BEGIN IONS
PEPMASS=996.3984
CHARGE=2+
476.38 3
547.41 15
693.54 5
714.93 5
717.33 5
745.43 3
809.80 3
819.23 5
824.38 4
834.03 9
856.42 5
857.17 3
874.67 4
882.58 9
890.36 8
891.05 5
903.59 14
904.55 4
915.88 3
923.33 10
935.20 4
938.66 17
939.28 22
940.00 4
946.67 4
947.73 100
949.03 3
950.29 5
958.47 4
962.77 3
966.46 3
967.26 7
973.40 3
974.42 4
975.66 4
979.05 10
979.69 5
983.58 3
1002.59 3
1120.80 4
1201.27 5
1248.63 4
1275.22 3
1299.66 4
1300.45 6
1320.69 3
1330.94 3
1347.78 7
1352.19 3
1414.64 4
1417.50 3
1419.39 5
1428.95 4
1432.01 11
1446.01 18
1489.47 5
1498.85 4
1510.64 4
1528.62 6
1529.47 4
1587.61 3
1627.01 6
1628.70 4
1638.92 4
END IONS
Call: DLHPDDNS(ph)DGEAVAAKEE (prob. 0.99)
PTMs: phosphorylation on S8 | Elemental formula: C77H119N22O38P | Calculated monoisotopic mass: 1990.7793 Da | Matched intensity: 55% | Neutral mass: 1990.782 Da | Stretches of unproven order: H3-D5, N7-S8, G10-V13, A15-E17
Peak assignments: [(947.73, "p-H3PO4++"), (939.28, "y17++"), (1446.01, "b13+"), (547.41, "y5+"), (903.59, "y9+"), (1432.01, "y14-H3PO4+"), (923.33, "b17++"), (882.58, "y16++"), (890.36, "y17-H3PO4++"), (1347.78, "b13-H3PO4+"), (693.54, "b6+"), (974.42, "b8+"), (1248.63, "b12-H3PO4+"), (904.55, "y9+ isotope"), (1498.85, "b14-H2O+"), (1414.64, "y13+"), (946.67, "a8+"), (1299.66, "y12+"), (476.38, "y4+")]

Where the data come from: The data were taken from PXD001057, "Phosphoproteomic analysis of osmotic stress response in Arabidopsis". The sample was sourced from Arabidopsis thaliana. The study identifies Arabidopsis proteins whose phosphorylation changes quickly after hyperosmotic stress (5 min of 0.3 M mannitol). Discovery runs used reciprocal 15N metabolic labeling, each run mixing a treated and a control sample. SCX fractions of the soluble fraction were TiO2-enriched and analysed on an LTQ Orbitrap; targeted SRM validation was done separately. Seedlings grown in liquid culture 10 d with 14N or 15N nitrogen; mixed 1:1 (treated/control); soluble proteins methanol/chloroform precipitated, trypsin digested, SCX fractionated, TiO2 phosphopeptide enrichment, LC-MS/MS on LTQ Orbitrap. Instrument for these spectra: LTQ Orbitrap. Fragment m/z values are accurate only to about 0.5.